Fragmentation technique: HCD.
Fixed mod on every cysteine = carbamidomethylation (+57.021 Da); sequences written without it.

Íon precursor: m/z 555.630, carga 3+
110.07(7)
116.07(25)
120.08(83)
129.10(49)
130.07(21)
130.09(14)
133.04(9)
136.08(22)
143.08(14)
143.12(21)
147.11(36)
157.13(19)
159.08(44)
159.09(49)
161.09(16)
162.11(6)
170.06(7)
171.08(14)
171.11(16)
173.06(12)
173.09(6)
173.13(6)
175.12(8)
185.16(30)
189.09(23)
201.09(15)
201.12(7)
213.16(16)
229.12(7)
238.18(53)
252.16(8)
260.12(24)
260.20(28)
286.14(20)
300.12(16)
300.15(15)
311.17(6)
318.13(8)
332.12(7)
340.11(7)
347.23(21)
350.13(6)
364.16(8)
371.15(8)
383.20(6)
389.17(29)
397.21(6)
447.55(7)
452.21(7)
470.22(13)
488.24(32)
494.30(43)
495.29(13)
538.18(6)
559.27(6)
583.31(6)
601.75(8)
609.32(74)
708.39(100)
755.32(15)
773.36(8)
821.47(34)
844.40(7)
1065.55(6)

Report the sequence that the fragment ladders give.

Taking the precursor at m/z 555.630 with its charge of 3+, we get a neutral mass of 1663.868 Da.

Beginning at water plus a proton (19.018), read the y ions from the C-terminus:
y1 147.11: +128.09 = K
y2 260.20: +113.09 = L/I
y3 347.23: +87.03 = S
y4 494.30: +147.07 = F
y5 609.32: +115.02 = D
y6 708.39: +99.07 = V
y7 821.47: +113.08 = L/I
Last y -> MH+ (whole peptide): 843.41 = a gap, left open

Starting from a proton (1.007), the b series reads from the N-terminus:
b2 189.09: +188.08 = a gap consistent with S + T
b3 318.13: +129.04 = E
b4 389.17: +71.04 = A
b5 488.24: +99.07 = V
b(n) 773.36: +285.12 = a gap, left open
b(n) 844.40: +71.04 = A

These steps get as far as (188.08 Da)EAV(285.12 Da)ALVDFSLK, leaving the gaps open. Leu and Ile weigh the same, so both are written L.

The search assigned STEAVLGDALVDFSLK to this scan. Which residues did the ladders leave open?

ST accounts for the 188.08 gap (calc. 188.080).
LGD accounts for the 285.12 gap (calc. 285.132).
Whole peptide: calculated 1663.867 Da, measured 1663.868.

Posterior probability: 0.99
Fragment annotation: 147.11 y1 | 260.20 y2 | 347.23 y3 | 494.30 y4 | 609.32 y5 | 708.39 y6 | 821.47 y7 | 189.09 b2 | 318.13 b3 | 389.17 b4 | 488.24 b5 | 773.36 b8 | 844.40 b9 | 129.10 y1-H2O | 130.09 y1-NH3 | 171.08 b2-H2O | 300.12 b3-H2O | 371.15 b4-H2O | 470.22 b5-H2O | 583.31 b6-H2O | 161.09 a2 | 143.12 internal AV-CO | 171.11 internal AV | 173.06 internal GD | 173.09 internal EA-CO | 173.13 internal SL-CO | 185.16 internal VL-CO | 201.09 internal EA | 201.12 internal SL | 213.16 internal VL | 286.14 internal LGD | 300.15 internal EAV | 332.12 internal DFS-H2O | 350.13 internal DFS | 120.08 immonium F